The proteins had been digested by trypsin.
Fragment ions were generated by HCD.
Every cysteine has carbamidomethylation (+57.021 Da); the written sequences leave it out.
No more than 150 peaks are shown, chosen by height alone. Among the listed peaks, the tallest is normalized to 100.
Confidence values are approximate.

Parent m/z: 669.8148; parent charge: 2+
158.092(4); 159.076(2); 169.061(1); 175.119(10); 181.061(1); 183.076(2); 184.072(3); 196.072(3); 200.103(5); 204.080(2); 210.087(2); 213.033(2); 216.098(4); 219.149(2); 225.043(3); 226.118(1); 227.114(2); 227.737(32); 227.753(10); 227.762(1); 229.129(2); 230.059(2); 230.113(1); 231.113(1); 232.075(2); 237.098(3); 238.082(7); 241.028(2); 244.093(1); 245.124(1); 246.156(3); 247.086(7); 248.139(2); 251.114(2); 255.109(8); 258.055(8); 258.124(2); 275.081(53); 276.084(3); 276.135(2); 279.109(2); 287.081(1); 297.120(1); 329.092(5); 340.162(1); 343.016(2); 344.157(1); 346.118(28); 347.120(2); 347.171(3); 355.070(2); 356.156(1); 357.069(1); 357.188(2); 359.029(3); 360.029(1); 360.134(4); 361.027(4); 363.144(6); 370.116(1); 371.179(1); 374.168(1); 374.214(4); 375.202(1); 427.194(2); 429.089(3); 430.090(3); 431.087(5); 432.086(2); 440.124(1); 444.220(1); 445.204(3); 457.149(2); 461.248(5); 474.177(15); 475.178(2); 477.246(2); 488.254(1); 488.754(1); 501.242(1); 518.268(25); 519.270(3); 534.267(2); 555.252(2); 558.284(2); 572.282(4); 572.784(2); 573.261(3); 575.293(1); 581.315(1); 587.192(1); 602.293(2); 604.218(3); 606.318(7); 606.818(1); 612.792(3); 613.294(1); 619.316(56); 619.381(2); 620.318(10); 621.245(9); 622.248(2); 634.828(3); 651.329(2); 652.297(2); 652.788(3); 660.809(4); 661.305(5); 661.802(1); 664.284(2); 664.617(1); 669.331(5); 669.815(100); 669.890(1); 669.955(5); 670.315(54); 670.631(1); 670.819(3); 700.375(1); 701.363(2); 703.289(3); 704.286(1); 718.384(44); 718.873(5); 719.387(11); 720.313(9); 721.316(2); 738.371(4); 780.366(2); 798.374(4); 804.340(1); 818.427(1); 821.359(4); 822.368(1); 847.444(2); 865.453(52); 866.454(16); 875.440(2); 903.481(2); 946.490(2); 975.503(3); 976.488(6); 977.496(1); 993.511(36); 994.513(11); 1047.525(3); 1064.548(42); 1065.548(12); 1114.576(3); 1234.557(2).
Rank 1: NCAQFVTGSQAR, high
Molecular formula: C54H87N19O19S | Monoisotopic mass: 1337.6146 Da | Precursor mass error: +0.3 ppm | Share of listed intensity explained: 76% | Bond coverage: 11 of 11 | Neutral mass: 1337.615 Da
Interpreted peaks: 669.815: parent^2+; 619.316: y6; 670.315: parent^2+ iso1; 275.081: b2; 865.453: y8; 718.384: y7; 1064.548: y10; 993.511: y9; 346.118: b3; 518.268: y5; 866.454: y8 iso1; 474.177: b4; 1065.548: y10 iso1; 994.513: y9 iso1; 719.387: y7 iso1; 175.119: y1; 620.318: y6 iso1; 621.245: b5; 720.313: b6; 258.055: b2-NH3; 247.086: a2; 976.488: y9-NH3; 329.092: b3-NH3; 200.103: int AQ; 661.305: parent-NH3^2+; 461.248: y4; 660.809: parent-H2O^2+; 360.134: int CAQ; 374.214: y3; 158.092: y1-NH3; 216.098: int SQ; 821.359: b7; 670.819: parent^2+ iso2; 246.156: y2; 276.084: b2 iso1; 612.792: y11^2+; 703.289: b6-NH3; 519.270: y5 iso1; 347.171: int AQF; 604.218: b5-NH3; 1047.525: y10-NH3; 975.503: y9-H2O; 232.075: int CA; 276.135: int QF; 457.149: b4-NH3; 204.080: int CA-CO; 347.120: b3 iso1; 602.293: y6-NH3; 159.076: int TG; 357.188: y3-NH3; 721.316: b6 iso1; 475.178: b4 iso1; 701.363: y7-NH3; 248.139: int QF-CO; 622.248: b5 iso1; 847.444: y8-H2O; 229.129: y2-NH3; 613.294: y11^2+ iso1; 661.802: parent-NH3^2+ iso1; 977.496: y9-NH3 iso1; 375.202: int QFV; 704.286: b6-NH3 iso1; 344.157: int GSQA; 488.254: y9-H2O^2+; 444.220: y4-NH3; 374.168: int TGSQ; 822.368: b7 iso1; 700.375: y7-H2O; 488.754: y9-H2O^2+ iso1; 501.242: y5-NH3; 804.340: b7-NH3